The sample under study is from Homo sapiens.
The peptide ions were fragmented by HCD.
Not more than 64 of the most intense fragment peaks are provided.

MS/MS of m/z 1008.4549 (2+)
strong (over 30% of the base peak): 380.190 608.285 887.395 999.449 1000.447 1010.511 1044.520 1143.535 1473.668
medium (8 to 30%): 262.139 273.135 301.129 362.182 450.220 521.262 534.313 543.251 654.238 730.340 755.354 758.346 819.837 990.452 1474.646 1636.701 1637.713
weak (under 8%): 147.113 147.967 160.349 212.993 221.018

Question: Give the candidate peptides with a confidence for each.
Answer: ELHYNTDGSMLFSASTDK, secure, 99%

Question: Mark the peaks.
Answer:
m/z 147.113: y1
m/z 262.139: y2
m/z 273.135: int HY-CO
m/z 301.129: int HY
m/z 362.182: b3-H2O
m/z 380.190: b3
m/z 450.220: y4
m/z 521.262: y5
m/z 543.251: b4
m/z 608.285: y6
m/z 755.354: y7
m/z 758.346: b6
m/z 887.395: y16++
m/z 999.449: p-H2O++
m/z 1143.535: y11
m/z 1473.668: y14
m/z 1636.701: y15
m/z 1637.713: y15 isotope

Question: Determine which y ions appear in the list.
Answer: y1, y2, y4, y5, y6, y7, y11, y14, y15 and y16.